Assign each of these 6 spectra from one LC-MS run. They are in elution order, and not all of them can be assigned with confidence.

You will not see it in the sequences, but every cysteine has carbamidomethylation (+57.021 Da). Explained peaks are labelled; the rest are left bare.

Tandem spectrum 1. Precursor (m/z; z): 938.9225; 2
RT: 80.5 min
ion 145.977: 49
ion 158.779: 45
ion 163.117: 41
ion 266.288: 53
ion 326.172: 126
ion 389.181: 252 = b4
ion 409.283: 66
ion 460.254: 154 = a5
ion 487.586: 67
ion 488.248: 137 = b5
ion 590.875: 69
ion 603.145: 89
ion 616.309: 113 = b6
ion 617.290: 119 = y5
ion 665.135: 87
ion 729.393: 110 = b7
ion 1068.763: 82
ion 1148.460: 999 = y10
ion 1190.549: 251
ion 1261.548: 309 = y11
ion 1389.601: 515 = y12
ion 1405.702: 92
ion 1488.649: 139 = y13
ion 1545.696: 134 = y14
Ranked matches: {"SPFGVQIGEACNPNACR": "90%"}

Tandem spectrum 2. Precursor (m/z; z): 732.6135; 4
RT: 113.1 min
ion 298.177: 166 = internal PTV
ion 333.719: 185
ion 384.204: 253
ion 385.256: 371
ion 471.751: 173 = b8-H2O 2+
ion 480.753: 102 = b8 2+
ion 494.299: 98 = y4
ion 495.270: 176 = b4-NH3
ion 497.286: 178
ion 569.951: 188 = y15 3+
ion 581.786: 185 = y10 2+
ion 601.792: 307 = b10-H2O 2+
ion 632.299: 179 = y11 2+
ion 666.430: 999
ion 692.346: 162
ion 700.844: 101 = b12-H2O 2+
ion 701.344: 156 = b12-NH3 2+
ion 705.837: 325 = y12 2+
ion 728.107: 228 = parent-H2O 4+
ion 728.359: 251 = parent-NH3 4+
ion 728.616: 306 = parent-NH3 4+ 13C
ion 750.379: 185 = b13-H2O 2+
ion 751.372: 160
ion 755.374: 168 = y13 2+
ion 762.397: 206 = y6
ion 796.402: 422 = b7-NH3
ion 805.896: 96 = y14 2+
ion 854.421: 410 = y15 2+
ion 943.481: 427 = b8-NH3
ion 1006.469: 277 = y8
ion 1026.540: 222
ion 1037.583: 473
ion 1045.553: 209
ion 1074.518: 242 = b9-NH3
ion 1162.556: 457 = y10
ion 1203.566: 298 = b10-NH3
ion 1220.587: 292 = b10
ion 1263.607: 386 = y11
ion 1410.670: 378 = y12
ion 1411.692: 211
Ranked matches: {"QVQRPGFFMEPTVFTGVEDHMYLAK": "90%"}
Another precursor seems to contribute: VFHLPTTTFIGGQEPALPLR (3+), giving b3 at 384.204 | y3 at 385.256 | b4 at 497.286 | y6 at 666.430

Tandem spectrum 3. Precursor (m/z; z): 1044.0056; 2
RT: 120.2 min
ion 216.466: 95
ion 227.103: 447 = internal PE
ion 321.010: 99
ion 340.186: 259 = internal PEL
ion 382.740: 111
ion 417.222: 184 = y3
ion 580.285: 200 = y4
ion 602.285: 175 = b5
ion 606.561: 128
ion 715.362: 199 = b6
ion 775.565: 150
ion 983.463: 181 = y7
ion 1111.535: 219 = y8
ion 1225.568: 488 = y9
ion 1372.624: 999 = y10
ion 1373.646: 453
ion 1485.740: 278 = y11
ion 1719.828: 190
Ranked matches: {"FDPELLFNQQFQYQNR": "90%"}

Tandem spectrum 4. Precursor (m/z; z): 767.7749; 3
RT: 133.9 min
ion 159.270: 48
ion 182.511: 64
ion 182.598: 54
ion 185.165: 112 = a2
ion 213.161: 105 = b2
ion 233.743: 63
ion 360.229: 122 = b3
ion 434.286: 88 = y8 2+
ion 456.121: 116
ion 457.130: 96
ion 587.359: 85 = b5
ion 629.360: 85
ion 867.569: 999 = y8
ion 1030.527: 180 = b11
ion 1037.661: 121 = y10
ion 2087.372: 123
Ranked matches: {"VIFVQGGGSGQFSAVPLNLIGLK": "90%"}

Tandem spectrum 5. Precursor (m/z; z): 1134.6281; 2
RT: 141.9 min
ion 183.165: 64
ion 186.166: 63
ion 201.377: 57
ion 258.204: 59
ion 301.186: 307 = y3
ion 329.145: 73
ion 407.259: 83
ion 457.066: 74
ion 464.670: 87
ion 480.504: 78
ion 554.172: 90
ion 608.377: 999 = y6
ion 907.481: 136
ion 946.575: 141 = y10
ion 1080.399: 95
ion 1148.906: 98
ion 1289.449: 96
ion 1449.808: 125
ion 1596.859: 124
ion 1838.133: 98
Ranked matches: {"[-17.0265]-QILLGPNTGLSGGMPGALPPLPGK": "60%"}

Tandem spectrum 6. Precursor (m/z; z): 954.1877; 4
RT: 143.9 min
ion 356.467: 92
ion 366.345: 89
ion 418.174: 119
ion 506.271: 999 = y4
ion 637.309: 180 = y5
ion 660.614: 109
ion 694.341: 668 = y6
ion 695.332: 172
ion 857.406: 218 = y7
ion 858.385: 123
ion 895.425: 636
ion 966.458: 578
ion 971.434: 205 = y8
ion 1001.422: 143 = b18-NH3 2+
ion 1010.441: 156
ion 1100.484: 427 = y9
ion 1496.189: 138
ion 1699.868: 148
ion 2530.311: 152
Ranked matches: {"GSDWLGDQDAIHYMTEQAPASVVELENYGMPFSR": "60%"}

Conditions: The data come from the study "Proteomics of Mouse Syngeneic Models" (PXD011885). The material is from Mus musculus. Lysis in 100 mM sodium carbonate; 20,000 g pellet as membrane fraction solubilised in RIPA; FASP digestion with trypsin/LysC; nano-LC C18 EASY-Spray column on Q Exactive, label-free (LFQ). The digest was prepared with trypsin. MS2 spectra: HCD, acquired on Q Exactive.